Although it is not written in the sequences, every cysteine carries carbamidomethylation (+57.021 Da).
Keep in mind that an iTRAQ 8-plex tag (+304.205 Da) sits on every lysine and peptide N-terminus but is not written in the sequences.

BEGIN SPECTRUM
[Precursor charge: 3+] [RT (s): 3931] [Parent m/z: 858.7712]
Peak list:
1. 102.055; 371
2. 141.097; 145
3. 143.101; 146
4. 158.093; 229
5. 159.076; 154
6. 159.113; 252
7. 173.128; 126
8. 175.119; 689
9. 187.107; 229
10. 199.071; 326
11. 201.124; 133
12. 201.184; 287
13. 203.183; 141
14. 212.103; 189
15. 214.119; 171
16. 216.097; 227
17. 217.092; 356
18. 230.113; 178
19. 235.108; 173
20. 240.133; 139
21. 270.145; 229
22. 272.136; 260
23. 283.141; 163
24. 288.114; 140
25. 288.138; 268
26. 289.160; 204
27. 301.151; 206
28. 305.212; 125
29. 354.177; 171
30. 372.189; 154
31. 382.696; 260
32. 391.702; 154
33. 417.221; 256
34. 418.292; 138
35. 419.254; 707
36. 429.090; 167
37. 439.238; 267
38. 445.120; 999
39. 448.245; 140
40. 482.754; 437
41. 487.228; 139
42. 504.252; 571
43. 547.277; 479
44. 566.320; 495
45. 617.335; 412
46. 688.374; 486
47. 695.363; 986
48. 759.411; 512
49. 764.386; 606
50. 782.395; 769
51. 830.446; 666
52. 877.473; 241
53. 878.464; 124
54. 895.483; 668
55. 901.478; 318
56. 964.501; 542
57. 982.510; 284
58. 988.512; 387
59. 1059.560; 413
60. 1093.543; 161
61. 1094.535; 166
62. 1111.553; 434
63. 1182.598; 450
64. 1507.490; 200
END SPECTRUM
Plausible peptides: {"NFESLSEAFSVASAAAALSQNR": "99%"}
Calculated mass: 2573.3028 Da | Precursor error: -4.3 ppm | Bond coverage: 19 of 21 | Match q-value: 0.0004 | Observed mass: 2573.292 Da
Fragment matches: 695.363: b3+; 782.395: b4+; 419.254: b1+; 175.119: y1+; 895.483: b5+; 830.446: y8+; 764.386: b4-H2O+; 504.252: y4+; 964.501: b6-H2O+; 759.411: y7+; 566.320: b2+; 688.374: y6+; 1182.598: b8+; 1111.553: b7+; 1059.560: y11+; 617.335: y5+; 988.512: y10+; 102.055: E immonium; 217.092: internal-FS-H2O; 901.478: y9+; 982.510: b6+; 272.136: y2-NH3+; 417.221: y3+; 159.113: internal-SV-CO; 877.473: b5-H2O+; 158.093: y1-NH3+; 187.107: internal-SV; 216.097: internal-SQ; 301.151: internal-ASAA; 289.160: y2+; 212.103: internal-ASA-H2O; 230.113: internal-ASA; 235.108: internal-FS; 214.119: internal-AAA; 1094.535: b7-NH3+; 1093.543: b7-H2O+; 159.076: internal-AS; 288.114: internal-SEA; 487.228: y4-NH3+; 201.124: internal-SL; 173.128: internal-SL-CO; 305.212: cleaved tag; 878.464: b5-NH3+

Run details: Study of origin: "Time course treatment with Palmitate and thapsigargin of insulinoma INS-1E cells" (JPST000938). The sample under study is from Rattus rattus. Conditions of this sample: material: INS-1E insulinoma cells; strain: INS-1E. The digesting enzyme was trypsin. Instrument = LTQ Orbitrap Velos; fragmentation = HCD.